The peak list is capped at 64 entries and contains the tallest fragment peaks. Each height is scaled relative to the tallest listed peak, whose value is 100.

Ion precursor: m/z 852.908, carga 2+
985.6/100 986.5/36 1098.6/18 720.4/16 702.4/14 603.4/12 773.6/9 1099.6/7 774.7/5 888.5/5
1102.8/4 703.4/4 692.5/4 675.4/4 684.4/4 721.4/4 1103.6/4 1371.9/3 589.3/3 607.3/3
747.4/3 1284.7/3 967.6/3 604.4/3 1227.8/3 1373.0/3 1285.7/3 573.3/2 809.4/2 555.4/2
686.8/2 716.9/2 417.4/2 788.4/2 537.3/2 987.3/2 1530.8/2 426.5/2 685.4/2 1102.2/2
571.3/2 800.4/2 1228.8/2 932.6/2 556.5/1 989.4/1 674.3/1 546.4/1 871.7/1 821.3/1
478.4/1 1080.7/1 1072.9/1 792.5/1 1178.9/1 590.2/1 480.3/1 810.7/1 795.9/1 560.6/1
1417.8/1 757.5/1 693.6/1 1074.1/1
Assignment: GFESGELPDGLGEELR, 99%
Modifications: none; Molecular formula: C73H113N19O28; Calculated mass: 1703.8002 Da; Matched intensity: 78%; Bonds covered: 11 of 15; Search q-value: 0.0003; Precursor neutral mass: 1703.801 Da
Assignments: {"417.4": "y3", "546.4": "y4", "589.3": "b6-H2O", "590.2": "b6-H2O M+1", "603.4": "y5", "604.4": "y5 M+1", "607.3": "b6", "692.5": "a7", "702.4": "b7-H2O", "720.4": "b7", "721.4": "b7 M+1", "773.6": "y7", "774.7": "y7 M+1", "888.5": "y8", "967.6": "y9-H2O", "985.6": "y9", "986.5": "y9 M+1", "1098.6": "y10", "1099.6": "y10 M+1", "1227.8": "y11", "1228.8": "y11 M+1", "1284.7": "y12", "1285.7": "y12 M+1", "1371.9": "y13", "1373.0": "y13 M+1", "1530.8": "b15"}

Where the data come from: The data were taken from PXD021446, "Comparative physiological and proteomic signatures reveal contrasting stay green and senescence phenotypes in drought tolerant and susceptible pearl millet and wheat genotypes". Organisms in this study: Triticum aestivum and [Pennisetum] glaucum subsp. monodii. Conditions of this sample: extract: total protein, SDS-PAGE pre-fractionated, in-gel tryptic digest. Peptides were generated by digestion with trypsin. The measurements used LTQ Orbitrap Elite as the mass spectrometer and CID for fragmentation. Expect fragment mass errors of up to 0.5 m/z.